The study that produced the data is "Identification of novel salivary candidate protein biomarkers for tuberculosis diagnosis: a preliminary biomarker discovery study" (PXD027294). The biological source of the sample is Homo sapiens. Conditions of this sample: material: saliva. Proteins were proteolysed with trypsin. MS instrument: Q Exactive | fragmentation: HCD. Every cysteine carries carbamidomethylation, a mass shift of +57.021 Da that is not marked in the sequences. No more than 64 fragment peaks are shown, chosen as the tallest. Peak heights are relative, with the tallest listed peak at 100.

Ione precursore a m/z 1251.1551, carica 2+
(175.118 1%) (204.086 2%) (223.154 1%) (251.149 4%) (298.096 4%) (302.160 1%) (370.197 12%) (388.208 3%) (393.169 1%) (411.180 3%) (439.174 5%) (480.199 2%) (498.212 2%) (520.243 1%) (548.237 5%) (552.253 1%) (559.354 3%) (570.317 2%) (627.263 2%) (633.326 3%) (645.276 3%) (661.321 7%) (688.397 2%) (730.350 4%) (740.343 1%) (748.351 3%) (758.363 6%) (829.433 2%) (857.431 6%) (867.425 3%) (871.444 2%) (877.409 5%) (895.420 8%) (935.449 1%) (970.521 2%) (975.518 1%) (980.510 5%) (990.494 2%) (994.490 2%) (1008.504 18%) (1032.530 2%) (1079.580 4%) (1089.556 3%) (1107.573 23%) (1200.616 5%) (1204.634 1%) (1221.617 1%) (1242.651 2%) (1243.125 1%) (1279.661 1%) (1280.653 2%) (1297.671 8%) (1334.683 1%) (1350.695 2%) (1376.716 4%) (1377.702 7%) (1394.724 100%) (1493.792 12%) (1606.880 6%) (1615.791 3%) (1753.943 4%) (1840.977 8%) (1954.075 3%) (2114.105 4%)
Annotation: 175.12 = y1, 223.15 = a2, 251.15 = b2, 298.10 = int(HC), 370.20 = b3-H2O, 388.21 = b3, 411.18 = int(LHC), 498.21 = int(HCIS), 520.24 = a4, 548.24 = b4, 559.35 = y5, 633.33 = a5, 661.32 = b5, 688.40 = y6, 730.35 = b6-H2O, 748.35 = b6, 867.43 = a7, 877.41 = b7-H2O, 895.42 = b7, 980.51 = a8, 990.49 = b8-H2O, 1008.50 = b8, 1032.53 = y10, 1079.58 = a9, 1089.56 = b9-H2O, 1107.57 = b9, 1200.62 = y12, 1204.63 = b10, 1279.66 = y13-H2O, 1280.65 = y13-NH3, 1297.67 = y13, 1376.72 = y14-H2O, 1377.70 = y14-NH3, 1394.72 = y14, 1493.79 = y15, 1606.88 = y16, 1753.94 = y17, 1840.98 = y18, 1954.08 = y19, 2114.11 = y20
Sequence: HLHCISFLVPPPAGGTEEVATIR, 99%
Modifications: only the fixed ones
Monoisotopic mass: 2500.2897 Da
Intensity explained: 84%
Bonds covered: 14 of 22
Species: Homo sapiens
Precursor neutral mass: 2500.296 Da
Residues the ladder does not order: H1-L2, P12-A13, G14-E17, V19-I22